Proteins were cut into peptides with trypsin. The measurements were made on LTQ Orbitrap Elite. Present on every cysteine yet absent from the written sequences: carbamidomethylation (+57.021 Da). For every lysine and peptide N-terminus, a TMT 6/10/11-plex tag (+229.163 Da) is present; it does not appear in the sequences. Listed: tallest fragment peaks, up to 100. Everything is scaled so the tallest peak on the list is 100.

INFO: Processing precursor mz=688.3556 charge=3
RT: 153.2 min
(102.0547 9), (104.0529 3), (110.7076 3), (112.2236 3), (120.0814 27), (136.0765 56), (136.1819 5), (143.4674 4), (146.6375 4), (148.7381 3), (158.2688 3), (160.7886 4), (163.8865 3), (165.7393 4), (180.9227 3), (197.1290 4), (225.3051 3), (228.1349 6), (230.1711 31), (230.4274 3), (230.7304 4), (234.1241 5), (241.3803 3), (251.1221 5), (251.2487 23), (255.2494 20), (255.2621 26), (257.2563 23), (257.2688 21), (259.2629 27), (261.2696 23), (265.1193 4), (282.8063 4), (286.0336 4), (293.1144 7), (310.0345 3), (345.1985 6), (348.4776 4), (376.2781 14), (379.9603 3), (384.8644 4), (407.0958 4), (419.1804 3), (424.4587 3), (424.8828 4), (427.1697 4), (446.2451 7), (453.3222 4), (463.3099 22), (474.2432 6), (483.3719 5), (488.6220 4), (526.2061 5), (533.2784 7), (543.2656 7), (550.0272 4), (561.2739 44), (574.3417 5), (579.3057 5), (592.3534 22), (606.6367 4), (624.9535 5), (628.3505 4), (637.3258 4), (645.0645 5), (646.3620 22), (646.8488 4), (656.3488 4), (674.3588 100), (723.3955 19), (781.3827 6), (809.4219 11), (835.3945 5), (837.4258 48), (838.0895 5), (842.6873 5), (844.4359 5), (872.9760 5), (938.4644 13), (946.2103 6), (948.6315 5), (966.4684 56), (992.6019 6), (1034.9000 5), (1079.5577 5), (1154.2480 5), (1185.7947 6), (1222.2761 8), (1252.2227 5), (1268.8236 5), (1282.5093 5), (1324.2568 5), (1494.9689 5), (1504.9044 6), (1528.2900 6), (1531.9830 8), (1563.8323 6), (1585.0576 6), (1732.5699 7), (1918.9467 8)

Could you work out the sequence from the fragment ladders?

Precursor neutral mass is 2062.045 Da (m/z 688.3556, charge state 3+).

y ladder, read from the C-terminal end, beginning with water plus a proton (19.018):
y1 376.2781: +357.2603 = K(+229.16)
y2 463.3099: +87.0318 = S
y3 592.3534: +129.0435 = E
y4 723.3955: +131.0421 = M
The whole peptide (MH+) lies 1339.66 above the last y ion, matching an unassigned stretch

The b ions, taken from the N-terminus, build up from a proton (1.007):
b1 345.1985: +344.1912 = D with the terminal +229.16
b2 474.2432: +129.0447 = E
b3 561.2739: +87.0307 = S
b4 674.3588: +113.0849 = L/I
b5 837.4258: +163.0670 = Y
b6 966.4684: +129.0426 = E
b7 1079.5577: +113.0893 = L/I

Across the two ladders, b 1079.5577 to the complement of y 723.3955: 261.11 = maybe F + N; order not shown

Partial sequence: DESLYEL[261.11 Da]MESK. L = Leu or Ile.

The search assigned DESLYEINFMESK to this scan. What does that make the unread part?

- NF: calculated 261.111, observed 261.11
Total: 2062.033 Da calculated, 2062.045 Da from the precursor.

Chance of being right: 90%
Marked peaks: imm. E = 102.0547; imm. M = 104.0529; imm. F = 120.0814; imm. Y = 136.0765; internal-IN = 228.1349; tag ion = 230.1711; internal-YE-CO = 265.1193; internal-YE = 293.1144; b1 = 345.1985; y1 = 376.2781; a2 = 446.2451; y2 = 463.3099; b2 = 474.2432; a3 = 533.2784; b3-H2O = 543.2656; b3 = 561.2739; y3-H2O = 574.3417; y3 = 592.3534; a4 = 646.3620; b4-H2O = 656.3488; b4 = 674.3588; y4 = 723.3955; b5 = 837.4258; b6 = 966.4684; b7 = 1079.5577